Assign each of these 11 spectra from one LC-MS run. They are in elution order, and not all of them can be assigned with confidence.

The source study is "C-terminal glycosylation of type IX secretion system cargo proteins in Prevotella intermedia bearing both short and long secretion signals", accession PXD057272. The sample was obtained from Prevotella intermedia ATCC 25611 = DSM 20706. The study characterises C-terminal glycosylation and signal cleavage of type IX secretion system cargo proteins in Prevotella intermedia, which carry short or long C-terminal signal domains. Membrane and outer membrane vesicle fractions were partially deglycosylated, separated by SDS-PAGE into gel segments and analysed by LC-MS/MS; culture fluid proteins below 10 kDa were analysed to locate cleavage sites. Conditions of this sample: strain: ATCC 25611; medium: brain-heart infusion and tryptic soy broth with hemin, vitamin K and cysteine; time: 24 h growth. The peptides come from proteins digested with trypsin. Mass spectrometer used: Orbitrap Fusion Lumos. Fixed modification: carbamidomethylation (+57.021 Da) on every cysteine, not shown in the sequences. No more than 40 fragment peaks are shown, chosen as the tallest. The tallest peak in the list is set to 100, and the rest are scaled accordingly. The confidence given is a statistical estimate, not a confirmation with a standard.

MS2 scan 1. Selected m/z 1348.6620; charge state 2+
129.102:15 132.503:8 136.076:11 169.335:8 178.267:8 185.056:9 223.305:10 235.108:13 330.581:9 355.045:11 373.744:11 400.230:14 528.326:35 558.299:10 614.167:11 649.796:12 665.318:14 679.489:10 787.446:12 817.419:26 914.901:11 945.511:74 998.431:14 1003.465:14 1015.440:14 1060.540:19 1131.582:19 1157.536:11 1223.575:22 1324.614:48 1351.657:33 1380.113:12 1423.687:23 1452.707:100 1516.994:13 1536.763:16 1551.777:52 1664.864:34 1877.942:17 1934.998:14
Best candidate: unidentified

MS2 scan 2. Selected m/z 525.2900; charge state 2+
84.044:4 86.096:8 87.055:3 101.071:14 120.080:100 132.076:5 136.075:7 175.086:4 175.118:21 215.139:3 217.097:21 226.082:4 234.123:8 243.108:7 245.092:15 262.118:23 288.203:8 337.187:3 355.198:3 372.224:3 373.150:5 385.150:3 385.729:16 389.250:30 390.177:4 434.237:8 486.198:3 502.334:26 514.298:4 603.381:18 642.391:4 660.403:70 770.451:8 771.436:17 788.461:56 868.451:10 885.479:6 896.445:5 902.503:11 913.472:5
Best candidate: FNQGTITIR (secure)
Modifications: none | Calculated mass: 1048.5665 Da | Explained intensity: 85%
Interpreted peaks: {"84.04": "immonium Q-NH3", "86.10": "immonium L/I", "87.06": "immonium N", "101.07": "immonium Q", "120.08": "immonium F", "175.12": "y1", "215.14": "int. TI", "234.12": "a2", "243.11": "int. NQ", "245.09": "b2-NH3", "262.12": "b2", "288.20": "y2", "372.22": "y3-NH3", "373.15": "b3-NH3", "385.73": "y7-H2O^2", "389.25": "y3", "390.18": "b3", "502.33": "y4", "603.38": "y5", "642.39": "y6-H2O", "660.40": "y6", "770.45": "y7-H2O", "771.44": "y7-NH3", "788.46": "y7", "885.48": "y8-NH3", "902.50": "y8"}

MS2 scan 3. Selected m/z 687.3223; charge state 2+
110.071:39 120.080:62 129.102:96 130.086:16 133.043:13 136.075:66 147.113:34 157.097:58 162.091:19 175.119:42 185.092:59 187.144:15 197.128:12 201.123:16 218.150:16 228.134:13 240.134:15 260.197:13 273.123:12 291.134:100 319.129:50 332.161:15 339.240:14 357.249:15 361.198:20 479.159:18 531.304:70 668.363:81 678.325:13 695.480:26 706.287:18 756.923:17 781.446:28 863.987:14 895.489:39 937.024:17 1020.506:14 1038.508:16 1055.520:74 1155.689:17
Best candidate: [Delta:H(2)C(2)]-EYCNLHGLWR (probable)
Modifications: an acetaldehyde adduct on the N-terminus | Calculated mass: 1372.6346 Da | Explained intensity: 53%
Interpreted peaks: {"110.07": "immonium H", "133.04": "immonium C(cam)", "136.08": "immonium Y", "175.12": "y1", "228.13": "int. NL", "291.13": "a2", "319.13": "b2", "361.20": "y2", "479.16": "b3", "531.30": "y4", "668.36": "y5", "678.33": "parent-H2O^2", "706.29": "b5", "781.45": "y6", "895.49": "y7", "1055.52": "y8"}

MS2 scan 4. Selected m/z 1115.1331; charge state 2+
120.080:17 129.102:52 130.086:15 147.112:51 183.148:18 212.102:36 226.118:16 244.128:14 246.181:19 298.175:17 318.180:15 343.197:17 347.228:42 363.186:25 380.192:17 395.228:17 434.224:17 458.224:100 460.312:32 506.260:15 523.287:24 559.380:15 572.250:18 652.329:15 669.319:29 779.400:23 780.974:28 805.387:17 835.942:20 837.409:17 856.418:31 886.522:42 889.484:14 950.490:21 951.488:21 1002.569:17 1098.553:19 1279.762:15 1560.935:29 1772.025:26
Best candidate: KDVDPNPALSKYEVLVLTVK at M+1 (secure)
Modifications: none | Calculated mass: 2227.2464 Da | Explained intensity: 48%
Interpreted peaks: {"129.10": "y1-H2O", "130.09": "y1-NH3", "147.11": "y1", "226.12": "b2-H2O", "244.13": "b2", "246.18": "y2", "343.20": "b3", "347.23": "y3", "380.19": "int. PNPA", "458.22": "b4", "460.31": "y4", "559.38": "y5", "669.32": "b6", "837.41": "b8", "950.49": "b9", "951.49": "b9 M+1"}

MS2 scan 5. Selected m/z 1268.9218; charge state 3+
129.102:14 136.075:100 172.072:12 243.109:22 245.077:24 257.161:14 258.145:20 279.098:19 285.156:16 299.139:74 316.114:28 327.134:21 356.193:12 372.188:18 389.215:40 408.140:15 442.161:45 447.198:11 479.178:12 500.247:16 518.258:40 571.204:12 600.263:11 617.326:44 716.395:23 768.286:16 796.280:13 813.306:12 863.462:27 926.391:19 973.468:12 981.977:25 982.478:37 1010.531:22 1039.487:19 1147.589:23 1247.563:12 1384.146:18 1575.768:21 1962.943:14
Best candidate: YYDEAGNLINGQFIEN[Deamidated]GKSDHYQHFFVVENQK (favoured); alternatively YYDEAGNLIN[Deamidated]GQFIENGKSDHYQHFFVVENQK (outside chance)
Interpreted peaks, assuming the first: {"129.10": "y1-H2O", "136.08": "immonium Y", "172.07": "int. GN", "243.11": "int. NQ", "245.08": "int. DE", "257.16": "y2-H2O", "258.15": "y2-NH3", "279.10": "int. YD", "285.16": "int. GNL", "299.14": "a2", "316.11": "int. DEA", "327.13": "b2", "356.19": "int. AGNL", "372.19": "y3-NH3", "389.22": "y3", "408.14": "int. YDE", "442.16": "b3", "447.20": "int. NGQF", "479.18": "int. YDEA", "500.25": "y4-H2O", "518.26": "y4", "571.20": "b4", "617.33": "y5", "716.40": "y6", "796.28": "b7-NH3", "813.31": "b7", "863.46": "y7", "926.39": "b8", "973.47": "y16-NH3^2", "981.98": "y16^2", "982.48": "y16^2 M+1", "1010.53": "y8", "1147.59": "y9", "1575.77": "y12", "1962.94": "y16"}

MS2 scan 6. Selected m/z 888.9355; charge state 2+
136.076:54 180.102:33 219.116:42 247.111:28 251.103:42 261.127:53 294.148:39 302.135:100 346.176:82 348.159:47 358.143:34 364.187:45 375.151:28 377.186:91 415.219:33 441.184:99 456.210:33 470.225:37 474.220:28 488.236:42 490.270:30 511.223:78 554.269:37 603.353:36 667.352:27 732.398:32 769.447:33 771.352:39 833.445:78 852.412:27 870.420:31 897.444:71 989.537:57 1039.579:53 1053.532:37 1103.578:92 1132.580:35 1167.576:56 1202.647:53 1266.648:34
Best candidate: YSIM[Oxidation]VNGVTELIMM[Dioxidation]K (uncertain); alternatively YSIM[Oxidation]VNGVTELIM[Dioxidation]MK (uncertain)
Species: Prevotella intermedia
Interpreted peaks, assuming the first: {"136.08": "immonium Y", "251.10": "b2", "346.18": "b3-H2O", "348.16": "int. SIM[Oxidation]", "364.19": "b3", "441.18": "y3", "511.22": "b4", "554.27": "y4", "667.35": "y5", "897.44": "y7", "1053.53": "y9", "1167.58": "y10", "1266.65": "y11"}

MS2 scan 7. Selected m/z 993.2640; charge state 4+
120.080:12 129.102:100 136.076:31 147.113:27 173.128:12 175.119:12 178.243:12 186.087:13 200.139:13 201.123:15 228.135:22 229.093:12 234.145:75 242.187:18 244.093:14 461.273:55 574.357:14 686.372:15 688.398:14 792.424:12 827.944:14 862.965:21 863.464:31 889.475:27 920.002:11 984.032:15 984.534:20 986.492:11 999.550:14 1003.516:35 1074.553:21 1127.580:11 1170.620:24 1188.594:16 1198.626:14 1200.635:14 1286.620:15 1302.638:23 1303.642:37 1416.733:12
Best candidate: IKSLEDQ[Deamidated]LAQAKANAAALQGSLDQSLNNANSNNINISK at M+2 (favoured); alternatively IKSLEDQLAQ[Deamidated]AKANAAALQGSLDQSLNNANSNNINISK at M+2 (outside chance)
Interpreted peaks, assuming the first: {"129.10": "y1-H2O", "147.11": "y1", "173.13": "int. SL-CO", "186.09": "int. AN", "200.14": "int. AK", "201.12": "int. SL", "228.14": "int. LN", "229.09": "int. NN", "234.15": "y2", "242.19": "b2", "244.09": "int. DQ", "461.27": "y4", "574.36": "y5", "686.37": "b6", "688.40": "y6", "862.97": "b17^2", "863.46": "b17^2 M+1", "889.48": "y8", "986.49": "y9-NH3", "1003.52": "y9", "1074.55": "y10", "1188.59": "y11", "1198.63": "b11", "1302.64": "y12", "1303.64": "y12 M+1"}

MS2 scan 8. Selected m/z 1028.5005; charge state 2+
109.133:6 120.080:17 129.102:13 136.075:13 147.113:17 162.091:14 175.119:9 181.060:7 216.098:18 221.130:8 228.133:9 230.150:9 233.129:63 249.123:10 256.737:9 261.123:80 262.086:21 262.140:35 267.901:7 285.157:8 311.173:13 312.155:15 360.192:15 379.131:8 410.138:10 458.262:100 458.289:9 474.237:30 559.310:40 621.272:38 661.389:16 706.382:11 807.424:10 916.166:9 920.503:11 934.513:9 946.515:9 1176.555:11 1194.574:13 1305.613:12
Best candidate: [Delta:H(2)C(2)]-YAVNM[Oxidation]LQCNLTFTPVDK (probable)
Modifications: an acetaldehyde adduct on the N-terminus and oxidation on M5 | Calculated mass: 2054.9805 Da | Explained intensity: 79%
Interpreted peaks: {"120.08": "immonium F", "129.10": "y1-H2O", "136.08": "immonium Y", "147.11": "y1", "162.09": "a1", "221.13": "int. TF-CO", "228.13": "int. NL", "233.13": "a2", "249.12": "int. TF", "261.12": "b2", "262.09": "int. NM[Oxidation]", "262.14": "y2", "285.16": "int. AVN", "312.16": "int. PVD", "360.19": "b3", "458.26": "y4", "474.24": "b4", "559.31": "y5", "621.27": "b5", "706.38": "y6", "807.42": "y7", "920.50": "y8", "1194.57": "y10", "1305.61": "y11-NH3"}

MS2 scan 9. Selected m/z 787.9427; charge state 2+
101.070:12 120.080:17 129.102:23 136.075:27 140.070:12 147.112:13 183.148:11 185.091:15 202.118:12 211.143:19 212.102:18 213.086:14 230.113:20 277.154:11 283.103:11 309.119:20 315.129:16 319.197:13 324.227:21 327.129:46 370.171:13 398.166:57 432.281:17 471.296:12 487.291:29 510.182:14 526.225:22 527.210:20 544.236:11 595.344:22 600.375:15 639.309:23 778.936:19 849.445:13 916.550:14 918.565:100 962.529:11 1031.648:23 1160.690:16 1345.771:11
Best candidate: none found

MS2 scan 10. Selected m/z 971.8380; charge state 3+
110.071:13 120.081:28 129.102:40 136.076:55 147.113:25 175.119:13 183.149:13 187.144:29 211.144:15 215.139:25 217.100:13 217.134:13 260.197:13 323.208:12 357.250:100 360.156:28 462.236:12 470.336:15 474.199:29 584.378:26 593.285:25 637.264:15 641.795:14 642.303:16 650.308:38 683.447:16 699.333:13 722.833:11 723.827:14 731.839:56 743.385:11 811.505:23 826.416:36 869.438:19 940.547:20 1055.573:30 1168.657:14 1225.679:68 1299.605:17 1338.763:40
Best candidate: M[Oxidation]PPKLENPFDNYIIGLDEGAVNIPLK (uncertain); alternatively M[Oxidation]PPKLENPFDNYILGLDEGAVNIPLK (uncertain)
Interpreted peaks, assuming the first: {"120.08": "immonium F", "129.10": "y1-H2O", "136.08": "immonium Y", "147.11": "y1", "183.15": "int. IP-CO", "211.14": "int. IP", "217.10": "a2", "260.20": "y2", "323.21": "int. PPK", "357.25": "y3", "360.16": "int. PFD", "462.24": "b8^2", "470.34": "y4", "474.20": "int. NPFD", "584.38": "y5", "593.29": "b10^2", "637.26": "int. PFDNY", "641.80": "b11-NH3^2", "642.30": "b11-NH3^2 M+1", "650.31": "b11^2", "683.45": "y6", "722.83": "b12-H2O^2", "731.84": "b12^2", "811.51": "y8", "826.42": "b7", "940.55": "y9", "1055.57": "y10", "1168.66": "y11", "1225.68": "y12", "1299.61": "b11", "1338.76": "y13"}

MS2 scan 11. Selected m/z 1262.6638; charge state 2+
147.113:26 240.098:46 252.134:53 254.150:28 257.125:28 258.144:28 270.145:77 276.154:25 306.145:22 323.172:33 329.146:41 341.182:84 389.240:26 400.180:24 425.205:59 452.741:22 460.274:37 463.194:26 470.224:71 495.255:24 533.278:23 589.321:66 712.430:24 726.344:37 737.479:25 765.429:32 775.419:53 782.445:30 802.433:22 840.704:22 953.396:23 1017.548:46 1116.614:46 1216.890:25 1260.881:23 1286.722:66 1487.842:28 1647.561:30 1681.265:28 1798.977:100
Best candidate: [Acetyl]-INAEQQPSQSLGIVLESVEALEK (probable)
Modifications: acetylation on the N-terminus | Calculated mass: 2523.3068 Da | Explained intensity: 63%
Interpreted peaks: {"147.11": "y1", "252.13": "b2-H2O", "257.13": "int. QQ", "258.14": "y2-H2O", "270.15": "b2", "276.15": "y2", "323.17": "b3-H2O", "329.15": "int. AEQ", "341.18": "b3", "389.24": "y3", "400.18": "int. PSQS", "460.27": "y4", "470.22": "b4", "589.32": "y5", "726.34": "b6", "775.42": "y7", "1017.55": "y9", "1116.61": "y10", "1286.72": "y12", "1798.98": "y17"}